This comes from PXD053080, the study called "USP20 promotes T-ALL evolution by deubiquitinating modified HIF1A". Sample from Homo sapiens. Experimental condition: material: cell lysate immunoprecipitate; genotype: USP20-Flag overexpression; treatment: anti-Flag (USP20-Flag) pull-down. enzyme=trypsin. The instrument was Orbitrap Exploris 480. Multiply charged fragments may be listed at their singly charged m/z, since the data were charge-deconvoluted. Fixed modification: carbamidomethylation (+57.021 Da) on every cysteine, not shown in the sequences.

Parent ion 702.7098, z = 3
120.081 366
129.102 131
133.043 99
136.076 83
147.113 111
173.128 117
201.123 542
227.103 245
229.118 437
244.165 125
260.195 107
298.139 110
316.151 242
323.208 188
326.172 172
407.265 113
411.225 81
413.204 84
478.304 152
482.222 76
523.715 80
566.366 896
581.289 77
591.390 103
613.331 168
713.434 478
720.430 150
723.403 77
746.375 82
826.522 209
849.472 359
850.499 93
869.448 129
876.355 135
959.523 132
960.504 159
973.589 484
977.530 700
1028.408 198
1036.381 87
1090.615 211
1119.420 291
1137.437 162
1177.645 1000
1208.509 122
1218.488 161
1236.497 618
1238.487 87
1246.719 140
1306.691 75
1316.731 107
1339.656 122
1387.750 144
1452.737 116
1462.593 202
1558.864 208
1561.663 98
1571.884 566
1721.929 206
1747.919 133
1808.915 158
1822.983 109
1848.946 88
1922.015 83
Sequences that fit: {"LALAGDILAAGQDAHCQLLR": "tentative, 55%"}
Neutral mass: 2105.108 Da
Peak labels:
  133.043 immonium C(cam)
  869.448 y16++
  1339.656 y12
  1452.737 y13
  1808.915 y17
  1922.015 y18